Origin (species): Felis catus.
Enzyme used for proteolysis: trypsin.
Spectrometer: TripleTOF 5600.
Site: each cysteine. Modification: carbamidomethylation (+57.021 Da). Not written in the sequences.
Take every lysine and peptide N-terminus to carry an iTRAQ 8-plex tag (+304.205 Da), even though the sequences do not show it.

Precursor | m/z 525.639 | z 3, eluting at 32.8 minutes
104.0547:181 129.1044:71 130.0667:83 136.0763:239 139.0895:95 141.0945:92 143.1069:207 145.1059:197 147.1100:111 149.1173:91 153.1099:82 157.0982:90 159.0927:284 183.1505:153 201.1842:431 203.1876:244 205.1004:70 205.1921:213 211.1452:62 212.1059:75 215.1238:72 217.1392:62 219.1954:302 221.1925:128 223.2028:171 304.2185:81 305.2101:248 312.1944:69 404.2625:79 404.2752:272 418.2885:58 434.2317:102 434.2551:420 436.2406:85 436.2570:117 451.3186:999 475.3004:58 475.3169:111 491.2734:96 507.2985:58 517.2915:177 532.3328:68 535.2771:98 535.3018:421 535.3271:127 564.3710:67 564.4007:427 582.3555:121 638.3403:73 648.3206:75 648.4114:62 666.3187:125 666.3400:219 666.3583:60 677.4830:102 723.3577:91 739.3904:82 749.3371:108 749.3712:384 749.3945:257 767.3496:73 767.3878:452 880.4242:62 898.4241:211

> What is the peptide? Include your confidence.
ETMTMILK
Estimated probability: 0.99

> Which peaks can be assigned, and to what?
104.0547	M immonium
305.2101	cleaved tag
434.2551	b1
451.3186	y1
517.2915	b2-H2O
535.3018	b2
564.4007	y2
638.3403	a3
666.3400	b3
677.4830	y3
739.3904	a4
749.3712	b4-H2O
767.3878	b4
880.4242	b5-H2O
898.4241	b5

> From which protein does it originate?
Ribosomal protein S6 kinase (EIF1AX, A0ABI7VY58), residues 275 to 282.

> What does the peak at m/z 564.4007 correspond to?
You are looking at y2 at m/z 564.4007, which corresponds to the last 2 residues (LK), charge 1+.